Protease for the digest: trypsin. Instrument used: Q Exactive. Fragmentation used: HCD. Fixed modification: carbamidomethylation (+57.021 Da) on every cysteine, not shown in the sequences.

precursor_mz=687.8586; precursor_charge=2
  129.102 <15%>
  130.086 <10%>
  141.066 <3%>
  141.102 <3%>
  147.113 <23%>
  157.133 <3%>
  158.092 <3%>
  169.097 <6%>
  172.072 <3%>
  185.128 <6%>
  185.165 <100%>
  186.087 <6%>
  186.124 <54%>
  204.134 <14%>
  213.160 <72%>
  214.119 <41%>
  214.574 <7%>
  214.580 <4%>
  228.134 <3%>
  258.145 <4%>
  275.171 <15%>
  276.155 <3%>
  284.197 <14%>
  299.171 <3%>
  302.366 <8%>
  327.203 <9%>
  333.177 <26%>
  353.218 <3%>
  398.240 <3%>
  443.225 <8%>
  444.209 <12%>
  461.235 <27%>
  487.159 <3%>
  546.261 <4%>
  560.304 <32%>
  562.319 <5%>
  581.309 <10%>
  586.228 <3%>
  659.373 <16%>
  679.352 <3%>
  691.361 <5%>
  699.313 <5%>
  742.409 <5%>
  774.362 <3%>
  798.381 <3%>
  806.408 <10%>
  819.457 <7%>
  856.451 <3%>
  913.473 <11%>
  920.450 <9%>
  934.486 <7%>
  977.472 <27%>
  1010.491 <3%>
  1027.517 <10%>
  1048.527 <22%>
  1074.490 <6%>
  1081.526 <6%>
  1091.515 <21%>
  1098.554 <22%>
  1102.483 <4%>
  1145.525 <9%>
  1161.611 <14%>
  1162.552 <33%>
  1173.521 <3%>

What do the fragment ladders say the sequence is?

The precursor appears at m/z 687.8586 with charge 2+; its neutral mass is 1373.703 Da.

y series read C-terminus first; origin at water plus a proton (19.018):
y1 147.113: +128.095 = K
y2 276.155: +129.042 = E
y3 333.177: +57.022 = G
y4 461.235: +128.058 = Q
y5 560.304: +99.069 = V
y6 659.373: +99.069 = V
y7 806.408: +147.035 = M(+15.99)
y8 920.450: +114.042 = N
y9 977.472: +57.022 = G
y10 1091.515: +114.043 = N
y11 1162.552: +71.037 = A
Delta mass, final y ion to intact peptide (MH+): 212.16 = maybe L/I + V; order not shown

Beginning at a proton (1.007), read the b ions from the N-terminus:
b2 213.160: +212.153 = maybe L/I + V; order not shown
b3 284.197: +71.037 = A
b4 398.240: +114.043 = N

What the steps support is {212.153}ANGNM(+15.99)VVQGEK; they leave the rest open.

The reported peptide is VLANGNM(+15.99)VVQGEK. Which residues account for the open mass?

The gap of 212.153 is VL, calculated 212.152.
The peptide's calculated mass is 1373.697 Da.

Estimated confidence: 99%
Peak assignments:
ion	m/z
a2	185.165
b2	213.160
y11	1162.552
y5	560.304
y4	461.235
y9	977.472
y3	333.177
y1	147.113
y11-CH4SO	1098.554
y10	1091.515
y6	659.373
y1-H2O	129.102
b3	284.197
y4-NH3	444.209
y9-CH4SO	913.473
y7	806.408
y10-CH4SO	1027.517
y1-NH3	130.086
int(VVQ)	327.203
y11-NH3	1145.525
y8	920.450
y4-H2O	443.225
int(LA)	185.128
y10-NH3	1074.490
int(AN)	186.087
y7-CH4SO	742.409
b7-NH3	699.313
y2-H2O	258.145
y10++	546.261
int(LA-CO)	157.133
int(AN-CO)	158.092
y2	276.155
b8-NH3	798.381
b4	398.240
int(NG)	172.072
int(LAN)	299.171
y8-CH4SO	856.451
int(VQ)	228.134